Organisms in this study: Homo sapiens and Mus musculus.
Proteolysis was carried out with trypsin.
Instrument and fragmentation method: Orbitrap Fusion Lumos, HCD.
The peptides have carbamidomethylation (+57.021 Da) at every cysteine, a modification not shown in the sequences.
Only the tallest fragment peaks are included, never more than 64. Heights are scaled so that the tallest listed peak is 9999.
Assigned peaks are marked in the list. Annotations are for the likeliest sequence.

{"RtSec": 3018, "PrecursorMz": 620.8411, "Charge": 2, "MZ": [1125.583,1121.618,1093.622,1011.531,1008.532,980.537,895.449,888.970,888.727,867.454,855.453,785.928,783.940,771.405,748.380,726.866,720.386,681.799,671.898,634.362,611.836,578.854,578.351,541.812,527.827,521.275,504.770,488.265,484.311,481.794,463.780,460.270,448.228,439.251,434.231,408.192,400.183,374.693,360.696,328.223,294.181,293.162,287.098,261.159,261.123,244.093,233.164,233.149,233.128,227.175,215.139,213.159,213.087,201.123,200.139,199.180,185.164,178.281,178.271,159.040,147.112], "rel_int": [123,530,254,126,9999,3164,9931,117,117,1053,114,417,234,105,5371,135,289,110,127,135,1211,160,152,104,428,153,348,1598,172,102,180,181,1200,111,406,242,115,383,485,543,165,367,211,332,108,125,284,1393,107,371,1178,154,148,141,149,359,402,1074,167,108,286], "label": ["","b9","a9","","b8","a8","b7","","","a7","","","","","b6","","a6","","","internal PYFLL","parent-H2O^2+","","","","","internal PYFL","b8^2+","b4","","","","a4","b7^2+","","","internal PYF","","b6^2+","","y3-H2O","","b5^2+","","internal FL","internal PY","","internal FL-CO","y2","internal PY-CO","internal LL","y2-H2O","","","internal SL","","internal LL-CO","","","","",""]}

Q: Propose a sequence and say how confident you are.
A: {"RSLMPYFLLT": "very high"}

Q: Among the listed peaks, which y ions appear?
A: y2.

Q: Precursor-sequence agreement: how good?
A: With a calculated m/z of 620.8416, the error comes to -0.7 ppm.

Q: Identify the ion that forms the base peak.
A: m/z 1008.532: b8, the first 8 residues (RSLMPYFL), charge 1+.